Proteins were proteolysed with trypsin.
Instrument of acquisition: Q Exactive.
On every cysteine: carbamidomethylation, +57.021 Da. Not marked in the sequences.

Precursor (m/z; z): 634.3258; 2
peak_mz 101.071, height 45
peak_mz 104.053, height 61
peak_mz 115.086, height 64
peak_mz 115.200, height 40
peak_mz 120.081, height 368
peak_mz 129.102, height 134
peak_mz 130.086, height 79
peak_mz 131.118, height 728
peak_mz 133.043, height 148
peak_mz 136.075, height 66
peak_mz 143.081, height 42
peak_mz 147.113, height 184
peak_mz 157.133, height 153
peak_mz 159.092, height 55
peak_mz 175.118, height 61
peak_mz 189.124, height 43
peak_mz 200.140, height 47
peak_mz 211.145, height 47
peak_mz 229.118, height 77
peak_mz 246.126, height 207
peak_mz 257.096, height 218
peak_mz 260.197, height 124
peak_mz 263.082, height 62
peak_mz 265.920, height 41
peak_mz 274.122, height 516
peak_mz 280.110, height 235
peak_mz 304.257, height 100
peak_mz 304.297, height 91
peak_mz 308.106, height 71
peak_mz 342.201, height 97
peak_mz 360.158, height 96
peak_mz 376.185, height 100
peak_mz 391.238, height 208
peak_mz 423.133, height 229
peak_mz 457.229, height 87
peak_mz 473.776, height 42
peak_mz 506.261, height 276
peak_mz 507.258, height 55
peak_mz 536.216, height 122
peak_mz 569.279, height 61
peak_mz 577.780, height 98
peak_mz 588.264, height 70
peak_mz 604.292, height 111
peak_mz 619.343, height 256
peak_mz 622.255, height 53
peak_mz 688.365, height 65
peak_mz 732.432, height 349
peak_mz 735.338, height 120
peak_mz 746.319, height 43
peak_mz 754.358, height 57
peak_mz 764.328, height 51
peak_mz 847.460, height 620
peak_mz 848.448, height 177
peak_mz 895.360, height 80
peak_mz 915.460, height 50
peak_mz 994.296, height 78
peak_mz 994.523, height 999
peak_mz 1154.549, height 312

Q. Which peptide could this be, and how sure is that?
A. ICFDLLDMLK
Assignment confidence: firm, 99%

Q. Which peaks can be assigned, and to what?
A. M immonium (104.053), F immonium (120.081), y1-H2O (129.102), y1-NH3 (130.086), C(cam) immonium (133.043), y1 (147.113), internal DL (229.118), a2 (246.126), y2 (260.197), b2 (274.122), internal CF-CO (280.110), internal CF (308.106), internal DLL (342.201), internal LDM (360.158), internal FDL (376.185), y3 (391.238), internal CFD (423.133), internal DLLD (457.229), y4 (506.261), b4 (536.216), y9++ (577.780), y5 (619.343), y6 (732.432), y7 (847.460), y8 (994.523), y9 (1154.549)

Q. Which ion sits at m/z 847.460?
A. The ion at m/z 847.460 is y7, corresponding to the last 7 residues (DLLDMLK), charge 1+.

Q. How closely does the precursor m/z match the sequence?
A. Error in ppm: +1.4 (calculated m/z 634.3249).

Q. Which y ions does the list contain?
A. y1, y2, y3, y4, y5, y6, y7, y8 and y9.